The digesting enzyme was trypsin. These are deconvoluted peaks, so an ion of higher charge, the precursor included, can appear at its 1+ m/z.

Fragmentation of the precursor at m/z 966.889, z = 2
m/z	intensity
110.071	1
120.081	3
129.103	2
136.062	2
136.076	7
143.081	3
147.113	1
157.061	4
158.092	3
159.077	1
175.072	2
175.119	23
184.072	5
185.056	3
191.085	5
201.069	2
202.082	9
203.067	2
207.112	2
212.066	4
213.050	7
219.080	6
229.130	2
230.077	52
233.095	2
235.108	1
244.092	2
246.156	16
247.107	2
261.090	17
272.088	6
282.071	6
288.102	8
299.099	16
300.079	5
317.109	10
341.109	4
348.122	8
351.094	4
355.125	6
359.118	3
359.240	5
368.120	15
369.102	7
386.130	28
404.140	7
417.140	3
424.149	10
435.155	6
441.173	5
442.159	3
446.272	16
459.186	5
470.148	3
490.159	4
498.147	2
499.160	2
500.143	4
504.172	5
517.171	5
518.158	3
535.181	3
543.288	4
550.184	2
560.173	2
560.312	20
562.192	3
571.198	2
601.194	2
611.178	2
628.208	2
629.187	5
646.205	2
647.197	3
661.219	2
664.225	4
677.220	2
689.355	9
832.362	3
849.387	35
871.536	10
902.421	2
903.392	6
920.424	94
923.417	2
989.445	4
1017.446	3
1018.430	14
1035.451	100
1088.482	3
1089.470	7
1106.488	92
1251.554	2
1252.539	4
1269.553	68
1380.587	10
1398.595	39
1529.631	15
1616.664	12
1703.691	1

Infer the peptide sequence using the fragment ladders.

The precursor ion at m/z 966.889 carries charge 2+, so its neutral mass is 1931.763 Da.

With water plus a proton (19.018) as the starting point, the y ladder from the C-terminus reads:
y1 175.119: +156.101 = R
y2 246.156: +71.037 = A
y3 359.240: +113.084 = L/I
y4 446.272: +87.032 = S
y5 560.312: +114.040 = N
y6 689.355: +129.043 = E
y7 849.387: +160.032 = C(+57.02)
y8 920.424: +71.037 = A
y9 1035.451: +115.027 = a gap consistent with D
y10 1106.488: +71.037 = A
y11 1269.553: +163.065 = Y
y12 1398.595: +129.042 = E
y13 1529.631: +131.036 = M
y14 1616.664: +87.033 = S
y15 1703.691: +87.027 = S
Beyond the last y ion, up to the whole peptide (MH+): 229.08 = a gap that may be D + N (this step gives no order)

b-ion ladder, read starting at the N-terminus, from a single proton (1.007):
b2 230.077: +229.070 = a gap that may be D + N (this step gives no order)
b3 317.109: +87.032 = S
b4 404.140: +87.031 = S
b5 535.181: +131.041 = M
b6 664.225: +129.044 = E

Sequence with mass gaps: (229.070 Da)SSMEYA(115.027 Da)AC(cam)ENSLAR. L stands for leucine or isoleucine, which have the same mass.

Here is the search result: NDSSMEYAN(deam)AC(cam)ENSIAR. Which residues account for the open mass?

ND weighs 229.070, for the gap of 229.070.
N(deam) weighs 115.027, for the gap of 115.027.
Peptide mass: 1931.763 Da (calculated).

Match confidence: 0.99
Fragment assignments: imm Y at 136.076, internal SS-H2O at 157.061, y1-NH3+ at 158.092, internal SS at 175.072, y1+ at 175.119, internal DS-H2O at 185.056, internal SM-CO at 191.085, internal SM-H2O at 201.069, a2+ at 202.082, internal DS at 203.067, internal YA-CO at 207.112, b2-H2O+ at 212.066, b2-NH3+ at 213.050, internal SM at 219.080, y2-NH3+ at 229.130, b2+ at 230.077, internal ME-CO at 233.095, internal YA at 235.108, internal EN at 244.092, y2+ at 246.156, internal ME at 261.090, b3-H2O+ at 299.099, b3-NH3+ at 300.079, b3+ at 317.109, internal SME at 348.122, y3+ at 359.240, b4-H2O+ at 386.130, b4+ at 404.140, internal SSME at 435.155, y4+ at 446.272, b5-H2O+ at 517.171, b5-NH3+ at 518.158, b5+ at 535.181, y5-NH3+ at 543.288, y5+ at 560.312, b6-NH3+ at 647.197, b6+ at 664.225, y6+ at 689.355, y7-NH3+ at 832.362, y7+ at 849.387, y8-H2O+ at 902.421, y8-NH3+ at 903.392, y8+ at 920.424, y9-H2O+ at 1017.446, y9-NH3+ at 1018.430, y9+ at 1035.451, y10-H2O+ at 1088.482, y10-NH3+ at 1089.470, y10+ at 1106.488, y11+ at 1269.553, y12-H2O+ at 1380.587, y12+ at 1398.595, y13+ at 1529.631, y14+ at 1616.664, y15+ at 1703.691